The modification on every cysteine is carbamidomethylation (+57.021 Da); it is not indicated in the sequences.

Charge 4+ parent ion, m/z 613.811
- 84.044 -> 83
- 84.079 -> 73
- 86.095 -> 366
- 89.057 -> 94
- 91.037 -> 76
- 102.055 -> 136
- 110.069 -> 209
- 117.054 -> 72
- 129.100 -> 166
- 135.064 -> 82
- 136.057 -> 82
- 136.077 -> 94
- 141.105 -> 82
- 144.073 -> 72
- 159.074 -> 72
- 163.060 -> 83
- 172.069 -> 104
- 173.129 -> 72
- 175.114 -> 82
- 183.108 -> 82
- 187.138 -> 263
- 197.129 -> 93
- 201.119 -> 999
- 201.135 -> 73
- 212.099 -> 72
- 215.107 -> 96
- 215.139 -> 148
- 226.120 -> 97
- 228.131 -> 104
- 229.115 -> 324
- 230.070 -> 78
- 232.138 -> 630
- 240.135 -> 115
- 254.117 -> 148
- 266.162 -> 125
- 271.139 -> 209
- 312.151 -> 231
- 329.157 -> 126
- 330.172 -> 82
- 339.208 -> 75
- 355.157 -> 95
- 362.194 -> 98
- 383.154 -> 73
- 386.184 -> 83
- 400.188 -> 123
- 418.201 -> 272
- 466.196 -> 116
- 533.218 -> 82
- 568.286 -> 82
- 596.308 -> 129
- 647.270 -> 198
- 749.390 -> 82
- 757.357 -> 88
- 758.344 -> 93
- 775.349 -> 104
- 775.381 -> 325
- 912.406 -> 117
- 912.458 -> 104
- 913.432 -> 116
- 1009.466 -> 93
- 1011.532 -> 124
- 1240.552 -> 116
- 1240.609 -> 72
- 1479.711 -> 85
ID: DLTINGVEIGTVNDVHKNDADGR (almost certain, 99%)
Modifications: none; Calculated mass: 2451.1990 Da; Matched intensity: 72%; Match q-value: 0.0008; Precursor neutral mass: 2451.215 Da; Stretches of unproven order: D1-L2, I4-V12, N13-D14, A20-D21
Assignments:
- 84.044 -> 83 <immonium E-18>
- 84.079 -> 73 <immonium K-17>
- 86.095 -> 366 <immonium L/I>
- 89.057 -> 94 <?>
- 91.037 -> 76 <?>
- 102.055 -> 136 <immonium E>
- 110.069 -> 209 <immonium H>
- 117.054 -> 72 <?>
- 129.100 -> 166 <?>
- 135.064 -> 82 <?>
- 136.057 -> 82 <?>
- 136.077 -> 94 <?>
- 141.105 -> 82 <?>
- 144.073 -> 72 <int. NG-28>
- 159.074 -> 72 <int. GT>
- 163.060 -> 83 <?>
- 172.069 -> 104 <int. NG>
- 173.129 -> 72 <?>
- 175.114 -> 82 <y1>
- 183.108 -> 82 <?>
- 187.138 -> 263 <int. LT-28>
- 197.129 -> 93 <int. LT-18>
- 201.119 -> 999 <a2>
- 201.135 -> 73 <?>
- 212.099 -> 72 <?>
- 215.107 -> 96 <y2-17>
- 215.139 -> 148 <int. LT>
- 226.120 -> 97 <?>
- 228.131 -> 104 <int. IN>
- 229.115 -> 324 <b2>
- 230.070 -> 78 <?>
- 232.138 -> 630 <y2>
- 240.135 -> 115 <?>
- 254.117 -> 148 <?>
- 266.162 -> 125 <int. HK>
- 271.139 -> 209 <int. NGV>
- 312.151 -> 231 <b3-18>
- 329.157 -> 126 <y3-18>
- 330.172 -> 82 <b3>
- 339.208 -> 75 <?>
- 355.157 -> 95 <?>
- 362.194 -> 98 <?>
- 383.154 -> 73 <?>
- 386.184 -> 83 <?>
- 400.188 -> 123 <y4-18>
- 418.201 -> 272 <y4>
- 466.196 -> 116 <int. NDVH>
- 533.218 -> 82 <y5>
- 568.286 -> 82 <?>
- 596.308 -> 129 <b6-18>
- 647.270 -> 198 <y6>
- 749.390 -> 82 <?>
- 757.357 -> 88 <y7-18>
- 758.344 -> 93 <y7-17>
- 775.349 -> 104 <?>
- 775.381 -> 325 <y7>
- 912.406 -> 117 <y8>
- 912.458 -> 104 <?>
- 913.432 -> 116 <?>
- 1009.466 -> 93 <b19-17^2+>
- 1011.532 -> 124 <y9>
- 1240.552 -> 116 <y11>
- 1240.609 -> 72 <?>
- 1479.711 -> 85 <y14-18>

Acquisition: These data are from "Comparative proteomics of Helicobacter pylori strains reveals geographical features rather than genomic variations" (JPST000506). Proteolytic enzyme: trypsin.